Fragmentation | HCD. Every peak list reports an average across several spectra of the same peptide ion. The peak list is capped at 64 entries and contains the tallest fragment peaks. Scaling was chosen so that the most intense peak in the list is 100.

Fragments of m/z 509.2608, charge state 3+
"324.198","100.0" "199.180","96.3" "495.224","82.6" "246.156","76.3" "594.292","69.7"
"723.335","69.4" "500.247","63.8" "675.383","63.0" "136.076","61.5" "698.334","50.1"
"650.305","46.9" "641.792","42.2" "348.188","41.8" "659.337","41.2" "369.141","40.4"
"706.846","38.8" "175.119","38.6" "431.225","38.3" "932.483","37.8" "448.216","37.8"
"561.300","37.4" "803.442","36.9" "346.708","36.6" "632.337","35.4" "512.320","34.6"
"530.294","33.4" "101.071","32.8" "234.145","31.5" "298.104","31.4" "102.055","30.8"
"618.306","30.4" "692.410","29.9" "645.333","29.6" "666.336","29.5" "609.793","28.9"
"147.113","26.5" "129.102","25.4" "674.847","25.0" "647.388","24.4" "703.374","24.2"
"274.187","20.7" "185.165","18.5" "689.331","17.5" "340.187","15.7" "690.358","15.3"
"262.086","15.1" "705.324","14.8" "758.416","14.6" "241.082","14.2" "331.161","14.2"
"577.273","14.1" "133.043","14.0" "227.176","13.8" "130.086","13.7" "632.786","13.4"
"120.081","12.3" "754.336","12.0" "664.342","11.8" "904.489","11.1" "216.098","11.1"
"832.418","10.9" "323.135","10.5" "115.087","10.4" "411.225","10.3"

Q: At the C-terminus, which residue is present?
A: Residue: lysine (K).

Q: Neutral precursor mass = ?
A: The neutral mass is 1524.761 Da, from (m/z − 1.00728) × 3.

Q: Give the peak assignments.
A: Imm-Q at 101.071, Imm-E at 102.055, y1-H2O at 129.102, y1-NH3 at 130.086, Imm-Y at 136.076, y1 at 147.113, a2 at 199.180, b2 at 227.176, y2 at 234.145, int(M[+15.9949]N) at 262.086, y3-NH3 at 331.161, y3 at 348.188, y4-CH4SO at 431.225, y4 at 495.224, b4 at 512.320, y5-CH4SO at 530.294, int(REYQ) at 577.273, y5 at 594.292, y10-CH4SO 2+ at 618.306, y10-NH3 2+ at 641.792, a5 at 647.388, y10 2+ at 650.305, y6-CH4SO at 659.337, y11-CH4SO 2+ at 674.847, b5 at 675.383, y11-NH3 2+ at 698.334, y6-H2O at 705.324, y11 2+ at 706.846, y6 at 723.335, b6 at 803.442, a7 at 904.489, b7 at 932.483

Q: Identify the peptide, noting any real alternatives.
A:
1. LIREYQEVM[+15.9949]NSK: very high

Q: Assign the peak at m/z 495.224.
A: Peak at m/z 495.224, assigned y4: the last 4 residues (MNSK), charge 1+.

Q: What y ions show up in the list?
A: y1, y2, y3, y4, y5, y6, y10 and y11.